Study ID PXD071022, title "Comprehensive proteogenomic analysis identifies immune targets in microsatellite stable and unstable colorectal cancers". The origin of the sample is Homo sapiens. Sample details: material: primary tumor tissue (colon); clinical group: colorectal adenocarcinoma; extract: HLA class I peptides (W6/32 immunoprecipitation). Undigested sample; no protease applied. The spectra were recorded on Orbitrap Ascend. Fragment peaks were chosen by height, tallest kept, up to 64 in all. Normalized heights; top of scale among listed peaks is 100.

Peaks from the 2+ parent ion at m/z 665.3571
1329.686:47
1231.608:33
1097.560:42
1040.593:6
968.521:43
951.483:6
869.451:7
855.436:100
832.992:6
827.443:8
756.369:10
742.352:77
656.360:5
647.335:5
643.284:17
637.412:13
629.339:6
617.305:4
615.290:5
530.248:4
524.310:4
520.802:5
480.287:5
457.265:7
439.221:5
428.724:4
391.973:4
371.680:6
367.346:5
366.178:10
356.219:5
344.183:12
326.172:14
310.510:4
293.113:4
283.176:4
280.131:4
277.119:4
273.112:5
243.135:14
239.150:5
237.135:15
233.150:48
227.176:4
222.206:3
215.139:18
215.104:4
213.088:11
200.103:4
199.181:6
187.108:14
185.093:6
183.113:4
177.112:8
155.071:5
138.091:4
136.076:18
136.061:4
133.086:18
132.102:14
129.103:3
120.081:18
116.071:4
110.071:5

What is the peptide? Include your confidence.
VHEYNVLLETL (prob. 0.99)

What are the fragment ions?
imm(H) 110.071
y1 132.102
imm(Y) 136.076
internal LL-CO 199.181
y2-H2O 215.139
internal LL 227.176
y2 233.150
b2 237.135
internal LE 243.135
internal EY 293.113
y3-H2O 344.183
internal LLE 356.219
b3 366.178
b6++ 371.680
y4-H2O 457.265
a5 615.290
b5 643.284
b6 742.352
a7 827.443
b7 855.436
b8 968.521
b9 1097.560

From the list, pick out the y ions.
y1 and y2.

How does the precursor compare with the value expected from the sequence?
The calculated value is m/z 665.3561, and the resulting error is +1.5 ppm.

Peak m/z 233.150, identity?
m/z 233.150, ion y2, the last 2 residues (TL), charge 1+.